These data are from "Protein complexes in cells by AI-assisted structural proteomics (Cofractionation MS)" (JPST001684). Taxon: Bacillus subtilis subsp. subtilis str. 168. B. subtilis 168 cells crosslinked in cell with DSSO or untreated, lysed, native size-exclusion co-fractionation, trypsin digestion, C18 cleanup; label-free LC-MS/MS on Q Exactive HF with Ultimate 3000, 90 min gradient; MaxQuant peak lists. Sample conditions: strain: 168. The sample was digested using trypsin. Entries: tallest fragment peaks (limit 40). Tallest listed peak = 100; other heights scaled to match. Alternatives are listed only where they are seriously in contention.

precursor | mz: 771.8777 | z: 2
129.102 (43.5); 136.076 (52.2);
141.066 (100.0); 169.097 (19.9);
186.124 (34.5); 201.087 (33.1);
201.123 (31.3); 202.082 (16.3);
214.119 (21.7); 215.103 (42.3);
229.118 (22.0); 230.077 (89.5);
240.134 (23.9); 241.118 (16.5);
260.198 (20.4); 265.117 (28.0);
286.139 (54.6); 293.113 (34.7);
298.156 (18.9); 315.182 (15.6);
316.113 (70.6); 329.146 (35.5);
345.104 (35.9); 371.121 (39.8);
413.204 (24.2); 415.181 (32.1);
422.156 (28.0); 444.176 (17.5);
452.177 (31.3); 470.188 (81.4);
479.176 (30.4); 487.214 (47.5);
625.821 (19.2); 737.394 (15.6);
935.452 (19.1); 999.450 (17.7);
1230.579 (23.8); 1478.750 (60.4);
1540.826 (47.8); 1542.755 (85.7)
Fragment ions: y6 at 737.394, y8 at 999.450, b2 at 229.118, y8-CH4SO at 935.452, b4-H2O at 413.204, a2 at 201.123, precursor at 1542.755, immonium Y at 136.076
Suggested sequence: DITTLM(ox)DKGDVYR, probability 90%
Error: +0.8 ppm | Share of listed intensity explained: 18% | Backbone bonds with an ion: 3 of 12 | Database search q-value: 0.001 | From protein: Adenine phosphoribosyltransferase (apt, O34443) | Position in protein: 22-34 | Taxon: Bacillus subtilis | Precursor neutral mass: 1541.741 Da | Stretches of unproven order: D1-I2, T3-L5, M6-D7, K8-R13